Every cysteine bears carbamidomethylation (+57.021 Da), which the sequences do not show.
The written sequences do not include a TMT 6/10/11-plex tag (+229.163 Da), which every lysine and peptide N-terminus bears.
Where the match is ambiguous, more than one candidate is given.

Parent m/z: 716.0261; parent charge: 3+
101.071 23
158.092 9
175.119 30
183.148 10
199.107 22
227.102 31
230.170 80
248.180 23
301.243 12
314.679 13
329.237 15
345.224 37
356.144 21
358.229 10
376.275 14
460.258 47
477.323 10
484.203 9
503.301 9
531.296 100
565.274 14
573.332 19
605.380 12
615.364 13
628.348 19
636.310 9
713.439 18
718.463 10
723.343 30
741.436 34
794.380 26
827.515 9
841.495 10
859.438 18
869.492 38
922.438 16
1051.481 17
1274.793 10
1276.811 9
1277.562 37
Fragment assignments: y1 = 175.119, y5 = 565.274, y6 = 636.310, y7 = 723.343, y8 = 794.380, y9 = 922.438, y10 = 1051.481, b2 = 460.258, b3 = 531.296, b4 = 628.348, b5 = 741.436, b6 = 869.492, y1-NH3 = 158.092, a3 = 503.301, a5 = 713.439, a6 = 841.495, internal-PE-CO = 199.107, internal-PE = 227.102, internal-PEE = 356.144, internal-QPEE = 484.203, imm Q = 101.071, whole tag = 230.170
Proposed peptide: TEAPIQPEEQASASMTAR
Confidence: very strong, 99%
Close rivals: none
Modified residues: only the fixed ones; Formula: C86[13C]4H149N24[15N]O33S; Monoisotopic mass: 2145.0575 Da; Bonds covered: 12 of 17; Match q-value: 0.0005; Protein: Complement C3 (LOC528040, E1B805); Species: Bos taurus

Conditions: Species sampled: Bos taurus. Experimental condition: strain: Holstein; material: blood plasma. For digestion, trypsin was used. Measurements were performed with Q Exactive Plus as the instrument.